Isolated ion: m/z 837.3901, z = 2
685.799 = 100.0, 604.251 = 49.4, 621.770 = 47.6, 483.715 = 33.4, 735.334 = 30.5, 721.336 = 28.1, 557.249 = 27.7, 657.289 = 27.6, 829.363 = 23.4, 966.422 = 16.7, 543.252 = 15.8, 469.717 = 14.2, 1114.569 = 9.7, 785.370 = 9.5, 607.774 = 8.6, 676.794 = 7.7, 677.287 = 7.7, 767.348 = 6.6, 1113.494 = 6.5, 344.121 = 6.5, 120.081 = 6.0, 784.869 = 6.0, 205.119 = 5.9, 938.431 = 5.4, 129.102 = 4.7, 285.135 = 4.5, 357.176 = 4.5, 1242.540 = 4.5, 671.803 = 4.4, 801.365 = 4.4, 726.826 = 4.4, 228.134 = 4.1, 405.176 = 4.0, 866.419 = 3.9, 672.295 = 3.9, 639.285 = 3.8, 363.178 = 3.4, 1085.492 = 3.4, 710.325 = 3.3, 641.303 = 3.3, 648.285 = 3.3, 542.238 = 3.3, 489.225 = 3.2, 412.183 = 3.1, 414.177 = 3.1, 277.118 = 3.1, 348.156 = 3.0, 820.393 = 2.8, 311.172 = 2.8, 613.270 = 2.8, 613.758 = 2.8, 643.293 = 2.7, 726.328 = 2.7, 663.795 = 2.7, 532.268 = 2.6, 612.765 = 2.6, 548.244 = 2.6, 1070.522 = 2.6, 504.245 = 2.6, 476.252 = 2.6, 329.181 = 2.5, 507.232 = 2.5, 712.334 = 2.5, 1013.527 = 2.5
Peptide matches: {"ATC[Carbamidomethyl]RDPQHFEAGVVS": "99%"}
Calculated mass: 1672.7628 Da; Precursor mass error: +1.7 ppm; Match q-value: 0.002; Observed mass: 1672.766 Da; Termini: one end was not made by the enzyme
Peaks accounted for:
205.119  y_2 +VS
1070.522  y_10
489.225  b_4
604.251  b_5 +D
829.363  b_7 +PQ
966.422  b_8 +H
483.715  b_8++
1113.494  b_9 +F
557.249  b_9++
1242.540  b_10 +E
621.770  b_10++
657.289  b_11++ +A
685.799  b_12++ +G
735.334  b_13++ +V
784.869  b_14++ +V
548.244  b_9-H2O++
612.765  b_10-H2O++
648.285  b_11-H2O++
676.794  b_12-H2O++
677.287  b_12-NH3++
726.328  b_13-H2O++
726.826  b_13-NH3++
801.365  a_7
938.431  a_8
1085.492  a_9
228.134  int(AGV)
277.118  int(FE)
285.135  int(HF)
348.156  int(FEA)
357.176  int(EAGV)
363.178  int(PQH)
405.176  int(FEAG)
414.177  int(HFE)
542.238  int(QHFE)
639.285  int(PQHFE)
710.325  int(PQHFEA)
120.081  Imm-F
613.270  b_10-H2O++ isotope
785.370  b_14++ isotope

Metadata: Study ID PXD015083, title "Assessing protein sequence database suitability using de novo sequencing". Sample conditions: organism: Leucoraja erinacea (little skate); material: ampullae of Lorenzini hydrogel; extract: tryptic digest, MCX solid phase extraction. The protease used was trypsin. Fragmentation type: HCD.